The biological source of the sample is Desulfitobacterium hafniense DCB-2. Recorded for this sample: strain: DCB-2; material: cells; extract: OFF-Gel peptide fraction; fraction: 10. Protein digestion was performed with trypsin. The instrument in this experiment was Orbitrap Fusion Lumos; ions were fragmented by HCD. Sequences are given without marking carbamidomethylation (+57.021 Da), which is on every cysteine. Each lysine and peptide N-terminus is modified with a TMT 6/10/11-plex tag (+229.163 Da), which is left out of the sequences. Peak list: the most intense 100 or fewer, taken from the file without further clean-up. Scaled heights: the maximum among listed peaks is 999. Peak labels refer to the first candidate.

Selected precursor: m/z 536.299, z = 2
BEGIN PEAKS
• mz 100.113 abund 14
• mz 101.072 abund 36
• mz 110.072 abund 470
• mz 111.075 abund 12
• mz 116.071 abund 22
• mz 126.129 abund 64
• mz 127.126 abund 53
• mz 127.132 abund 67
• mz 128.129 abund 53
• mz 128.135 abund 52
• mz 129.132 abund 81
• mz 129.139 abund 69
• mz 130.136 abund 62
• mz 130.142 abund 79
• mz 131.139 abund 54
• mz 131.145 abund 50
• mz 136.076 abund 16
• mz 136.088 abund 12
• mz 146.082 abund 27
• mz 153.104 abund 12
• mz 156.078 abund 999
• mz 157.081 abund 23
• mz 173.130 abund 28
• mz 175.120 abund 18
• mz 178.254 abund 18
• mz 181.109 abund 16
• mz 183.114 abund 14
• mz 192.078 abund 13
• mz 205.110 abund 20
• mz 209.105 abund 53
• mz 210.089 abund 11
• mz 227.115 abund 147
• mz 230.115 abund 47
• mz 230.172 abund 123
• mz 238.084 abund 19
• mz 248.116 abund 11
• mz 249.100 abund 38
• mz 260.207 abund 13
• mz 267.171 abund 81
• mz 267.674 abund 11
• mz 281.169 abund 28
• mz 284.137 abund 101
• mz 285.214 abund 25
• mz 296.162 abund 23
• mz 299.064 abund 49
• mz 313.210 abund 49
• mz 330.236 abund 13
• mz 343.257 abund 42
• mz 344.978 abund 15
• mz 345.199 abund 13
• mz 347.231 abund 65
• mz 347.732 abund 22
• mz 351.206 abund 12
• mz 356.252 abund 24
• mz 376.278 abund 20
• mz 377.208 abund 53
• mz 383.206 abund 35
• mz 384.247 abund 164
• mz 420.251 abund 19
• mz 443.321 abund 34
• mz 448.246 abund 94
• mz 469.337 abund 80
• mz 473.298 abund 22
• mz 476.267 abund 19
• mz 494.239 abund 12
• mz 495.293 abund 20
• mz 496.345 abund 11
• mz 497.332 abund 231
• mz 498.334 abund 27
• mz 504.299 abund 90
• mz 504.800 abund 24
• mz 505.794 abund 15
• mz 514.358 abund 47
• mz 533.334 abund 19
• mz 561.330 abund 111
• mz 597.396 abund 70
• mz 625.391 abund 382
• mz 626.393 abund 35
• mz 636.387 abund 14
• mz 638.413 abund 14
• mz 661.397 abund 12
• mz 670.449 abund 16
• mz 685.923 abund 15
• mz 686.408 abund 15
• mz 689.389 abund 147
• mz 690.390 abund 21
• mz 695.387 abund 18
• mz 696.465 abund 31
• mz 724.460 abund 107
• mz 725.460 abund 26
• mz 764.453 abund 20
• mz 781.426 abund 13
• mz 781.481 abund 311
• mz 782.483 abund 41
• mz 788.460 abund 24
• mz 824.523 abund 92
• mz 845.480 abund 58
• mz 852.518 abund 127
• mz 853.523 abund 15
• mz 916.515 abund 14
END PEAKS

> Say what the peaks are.
156.078 -> y1, 227.115 -> y2, 284.137 -> y3, 383.206 -> y4, 695.387 -> y7, 377.208 -> b1, 448.246 -> b2, 561.330 -> b3, 689.389 -> b4, 788.460 -> b5, 845.480 -> b6, 916.515 -> b7, 209.105 -> y2-H2O, 494.239 -> y5-NH3, 384.247 -> b2-CH4SO, 497.332 -> b3-CH4SO, 625.391 -> b4-CH4SO, 724.460 -> b5-CH4SO, 781.481 -> b6-CH4SO, 852.518 -> b7-CH4SO, 420.251 -> a2, 533.334 -> a3, 661.397 -> a4, 504.299 -> prec-CH4SO²⁺, 101.072 -> Imm-Q, 110.072 -> Imm-H, 230.172 -> intact tag, 126.129 -> reporter ion, 127.126 -> reporter ion, 127.132 -> reporter ion, 128.129 -> reporter ion, 128.135 -> reporter ion, 129.132 -> reporter ion, 129.139 -> reporter ion, 130.136 -> reporter ion, 130.142 -> reporter ion, 131.139 -> reporter ion, 131.145 -> reporter ion, 111.075 -> Imm-H isotope, 157.081 -> y1 isotope, 498.334 -> b3-CH4SO isotope, 504.800 -> prec-CH4SO²⁺ isotope, 626.393 -> b4-CH4SO isotope, 690.390 -> b4 isotope, 725.460 -> b5-CH4SO isotope, 782.483 -> b6-CH4SO isotope, 853.523 -> b7-CH4SO isotope

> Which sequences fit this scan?
M(ox)AIQVGAH
Conf.: 99%